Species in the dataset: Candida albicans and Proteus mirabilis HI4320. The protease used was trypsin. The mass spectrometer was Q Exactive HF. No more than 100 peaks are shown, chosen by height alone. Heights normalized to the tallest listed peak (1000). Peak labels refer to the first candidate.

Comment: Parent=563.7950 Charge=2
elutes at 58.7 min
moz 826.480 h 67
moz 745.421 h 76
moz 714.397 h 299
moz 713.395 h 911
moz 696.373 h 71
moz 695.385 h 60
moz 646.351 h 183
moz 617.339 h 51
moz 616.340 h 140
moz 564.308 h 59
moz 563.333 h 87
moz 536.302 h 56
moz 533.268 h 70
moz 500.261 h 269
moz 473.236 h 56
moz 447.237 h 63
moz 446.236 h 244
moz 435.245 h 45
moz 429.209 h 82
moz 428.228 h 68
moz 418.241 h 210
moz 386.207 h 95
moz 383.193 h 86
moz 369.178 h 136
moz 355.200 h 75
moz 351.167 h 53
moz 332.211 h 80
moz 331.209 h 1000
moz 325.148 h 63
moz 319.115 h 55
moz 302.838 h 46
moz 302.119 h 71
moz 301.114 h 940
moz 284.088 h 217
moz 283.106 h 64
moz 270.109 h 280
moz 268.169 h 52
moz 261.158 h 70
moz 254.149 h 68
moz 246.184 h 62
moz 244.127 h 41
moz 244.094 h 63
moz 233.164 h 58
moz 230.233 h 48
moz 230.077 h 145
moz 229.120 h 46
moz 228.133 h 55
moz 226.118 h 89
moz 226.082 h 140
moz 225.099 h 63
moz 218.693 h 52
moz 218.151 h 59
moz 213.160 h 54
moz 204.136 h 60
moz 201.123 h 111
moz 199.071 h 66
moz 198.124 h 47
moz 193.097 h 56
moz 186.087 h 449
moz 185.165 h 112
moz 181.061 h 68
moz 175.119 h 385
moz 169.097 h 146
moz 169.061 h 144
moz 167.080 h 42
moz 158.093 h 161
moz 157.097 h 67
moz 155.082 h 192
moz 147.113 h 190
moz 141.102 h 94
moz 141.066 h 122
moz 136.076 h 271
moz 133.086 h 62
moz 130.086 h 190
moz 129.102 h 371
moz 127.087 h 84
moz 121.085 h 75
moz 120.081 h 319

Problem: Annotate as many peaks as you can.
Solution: 175.119: y1; 331.209: y3; 446.236: y4; 616.340: y6; 713.395: y7; 826.480: y8; 186.087: b2; 301.114: b3; 428.228: y4-H2O; 429.209: y4-NH3; 696.373: y7-NH3; 169.061: b2-NH3; 283.106: b3-H2O; 284.088: b3-NH3; 158.093: a2; 127.087: internal-PG-CO; 129.102: internal-GV-CO; 155.082: internal-PG; 157.097: internal-GV; 201.123: internal-DL-CO; 229.120: internal-DL; 230.077: internal-ND; 383.193: internal-DLPG; 302.119: b3 isotope; 332.211: y3 isotope; 447.237: y4 isotope; 617.339: y6 isotope; 714.397: y7 isotope

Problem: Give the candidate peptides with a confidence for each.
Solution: ANDLPGIN[Deamidated]GVR - secure

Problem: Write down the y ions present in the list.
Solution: y1, y3, y4, y6, y7 and y8.